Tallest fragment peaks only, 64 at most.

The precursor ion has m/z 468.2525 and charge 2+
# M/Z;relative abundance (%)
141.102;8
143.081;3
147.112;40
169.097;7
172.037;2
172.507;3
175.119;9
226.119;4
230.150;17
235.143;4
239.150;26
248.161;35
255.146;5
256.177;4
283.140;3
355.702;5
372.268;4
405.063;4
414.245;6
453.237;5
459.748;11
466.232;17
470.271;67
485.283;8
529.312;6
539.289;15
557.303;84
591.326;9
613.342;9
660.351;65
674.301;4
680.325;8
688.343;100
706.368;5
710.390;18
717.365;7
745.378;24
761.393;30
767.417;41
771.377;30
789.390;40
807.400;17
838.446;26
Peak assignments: y1 = 147.112, y2 = 248.161, y4 = 466.232, y6 = 680.325, b2 = 256.177, b4 = 470.271, b5 = 557.303, b6 = 688.343, b7 = 789.390, y2-H2O = 230.150, b2-NH3 = 239.150, b5-H2O = 539.289, b7-H2O = 771.377, a6 = 660.351, a7 = 761.393
Best hit: VRVDSMTK (0.98)
Precursor mass error: -0.2 ppm; Cleavages seen: 5 of 7; Protein match: T-complex protein 1 subunit beta (CCT2, Q940P8); Organism: Arabidopsis thaliana; Order not shown by the fragments: V1-R2, V3-D4

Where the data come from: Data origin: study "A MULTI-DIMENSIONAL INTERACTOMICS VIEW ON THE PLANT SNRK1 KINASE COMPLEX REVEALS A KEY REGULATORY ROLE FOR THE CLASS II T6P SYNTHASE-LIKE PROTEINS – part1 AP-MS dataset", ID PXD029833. The sample is from Arabidopsis thaliana. The sample was digested using trypsin.